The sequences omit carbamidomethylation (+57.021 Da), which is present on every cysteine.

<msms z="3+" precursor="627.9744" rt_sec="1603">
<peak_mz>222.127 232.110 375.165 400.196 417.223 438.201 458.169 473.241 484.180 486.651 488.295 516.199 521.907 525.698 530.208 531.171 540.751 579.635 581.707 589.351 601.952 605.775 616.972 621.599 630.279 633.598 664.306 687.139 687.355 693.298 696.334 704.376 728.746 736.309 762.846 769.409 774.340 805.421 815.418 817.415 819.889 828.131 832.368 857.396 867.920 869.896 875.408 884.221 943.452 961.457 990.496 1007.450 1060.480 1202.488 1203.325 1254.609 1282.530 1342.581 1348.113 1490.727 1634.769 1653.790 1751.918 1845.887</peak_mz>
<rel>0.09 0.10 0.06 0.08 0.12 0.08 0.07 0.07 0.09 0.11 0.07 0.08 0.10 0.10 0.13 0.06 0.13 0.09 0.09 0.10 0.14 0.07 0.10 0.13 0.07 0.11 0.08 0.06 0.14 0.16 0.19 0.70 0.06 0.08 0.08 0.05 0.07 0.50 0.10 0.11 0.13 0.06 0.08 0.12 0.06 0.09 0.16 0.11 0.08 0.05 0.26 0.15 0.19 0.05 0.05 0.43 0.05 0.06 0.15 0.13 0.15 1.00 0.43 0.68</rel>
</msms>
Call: EVYVHYTNATDTDLLK [99%]
Modifications: none; Calculated monoisotopic mass: 1880.9156 Da; Precursor mass error: -7.6 ppm; Share of listed intensity explained: 39%; Bonds covered: 9 of 15; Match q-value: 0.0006; Source protein: Guanine nucleotide-binding protein alpha-2 subunit (PDIGIT_LOCUS5433, A0A9W4UAD6); Protein positions: 324-339; Protein's organism: Periconia digitata; Observed mass: 1880.901 Da; Order not shown by the fragments: E1-V2, Y6-T7, N8-A9, D13-K16
Identified fragments: y14 (1653.790) | y6 (704.376) | y7 (805.421) | y11 (1254.609) | y9 (990.496) | y12²⁺ (696.334) | y6-NH3 (687.355) | y13 (1490.727) | y5 (589.351) | int(YVH) (400.196) | y4 (488.295) | b4-H2O (473.241) | y15-H2O²⁺ (867.920)

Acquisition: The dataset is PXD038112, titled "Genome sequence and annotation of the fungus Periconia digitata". The sample is from Periconia digitata. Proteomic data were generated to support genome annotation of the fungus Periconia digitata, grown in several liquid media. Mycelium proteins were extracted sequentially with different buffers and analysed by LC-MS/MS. Sample conditions: strain: Y3 (CNCM I-4278); material: mycelium. Peptides were produced with trypsin as the protease. The peptides were measured on timsTOF Pro.